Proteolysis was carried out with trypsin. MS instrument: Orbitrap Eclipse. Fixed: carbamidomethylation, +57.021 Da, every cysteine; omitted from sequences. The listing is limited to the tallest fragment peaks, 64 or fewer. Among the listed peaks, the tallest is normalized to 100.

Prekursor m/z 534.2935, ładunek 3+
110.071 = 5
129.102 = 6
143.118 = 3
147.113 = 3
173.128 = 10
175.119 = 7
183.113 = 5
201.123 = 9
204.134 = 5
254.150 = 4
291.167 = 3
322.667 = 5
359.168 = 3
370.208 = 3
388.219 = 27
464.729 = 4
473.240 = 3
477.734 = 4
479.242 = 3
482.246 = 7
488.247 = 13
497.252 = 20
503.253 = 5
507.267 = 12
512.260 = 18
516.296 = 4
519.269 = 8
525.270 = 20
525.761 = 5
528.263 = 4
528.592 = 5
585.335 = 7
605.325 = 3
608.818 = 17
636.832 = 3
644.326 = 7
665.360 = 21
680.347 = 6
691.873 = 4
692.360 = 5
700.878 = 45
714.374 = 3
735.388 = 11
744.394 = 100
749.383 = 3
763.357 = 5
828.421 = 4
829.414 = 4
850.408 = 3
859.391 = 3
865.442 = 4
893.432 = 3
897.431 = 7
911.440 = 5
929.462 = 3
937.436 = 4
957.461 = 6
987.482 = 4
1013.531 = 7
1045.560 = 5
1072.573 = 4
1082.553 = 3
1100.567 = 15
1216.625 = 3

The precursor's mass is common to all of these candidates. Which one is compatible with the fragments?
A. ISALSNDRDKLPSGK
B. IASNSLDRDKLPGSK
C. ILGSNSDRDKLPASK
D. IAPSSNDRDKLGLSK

ISALSNDRDKLPSGK, labeled A.

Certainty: secure
Fragment assignments: 129.10 is y1-H2O | 147.11 is y1 | 173.13 is a2 | 183.11 is b2-H2O | 201.12 is b2 | 204.13 is y2 | 254.15 is b3-H2O | 291.17 is y3 | 370.21 is y4-H2O | 388.22 is y4 | 477.73 is b9-H2O^2 | 608.82 is y11^2 | 665.36 is y12^2 | 691.87 is y13-H2O^2 | 692.36 is y13-NH3^2 | 700.88 is y13^2 | 735.39 is y14-H2O^2 | 744.39 is y14^2 | 1072.57 is a10 | 1082.55 is b10-H2O | 1100.57 is b10 | 1216.63 is y11
Likely interfering peptide: RTVLDENEHGFQR [z=3] - 175.12 is y1 | 507.27 is y4 | 585.34 is b5 | 644.33 is y5 | 714.37 is b6 | 828.42 is b7 | 957.46 is b8